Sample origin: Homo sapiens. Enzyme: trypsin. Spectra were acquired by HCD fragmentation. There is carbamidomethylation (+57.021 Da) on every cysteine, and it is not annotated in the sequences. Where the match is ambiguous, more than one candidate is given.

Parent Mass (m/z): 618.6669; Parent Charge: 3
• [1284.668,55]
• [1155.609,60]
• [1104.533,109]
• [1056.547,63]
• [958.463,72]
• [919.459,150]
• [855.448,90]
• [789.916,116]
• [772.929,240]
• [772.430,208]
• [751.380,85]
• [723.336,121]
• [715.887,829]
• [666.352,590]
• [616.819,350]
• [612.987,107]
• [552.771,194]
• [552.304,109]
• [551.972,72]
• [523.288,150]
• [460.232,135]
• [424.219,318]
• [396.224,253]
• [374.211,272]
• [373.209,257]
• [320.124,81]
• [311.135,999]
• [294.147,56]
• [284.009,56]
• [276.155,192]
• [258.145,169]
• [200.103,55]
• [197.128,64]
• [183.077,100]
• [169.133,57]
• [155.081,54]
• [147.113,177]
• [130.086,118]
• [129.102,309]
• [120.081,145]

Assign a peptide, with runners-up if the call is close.
- [Gln->pyro-Glu]-QAQIVVKPRMVSEEEK 99%

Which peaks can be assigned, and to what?
129.102,y1-H2O
130.086,y1-NH3
147.113,y1
155.081,a2
183.077,b2
200.103,int(AQ)
258.145,y2-H2O
276.155,y2
311.135,b3
396.224,a4
424.219,b4
523.288,b5
552.771,y9(2+)
612.987,precursor-NH3(3+)
616.819,y10(2+)
666.352,y11(2+)
715.887,y12(2+)
772.430,y13(2+)
772.929,y13(2+) M+1
789.916,b14(2+)
1104.533,y9

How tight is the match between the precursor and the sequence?
By calculation the m/z is 618.6645, which means an error of +3.9 ppm.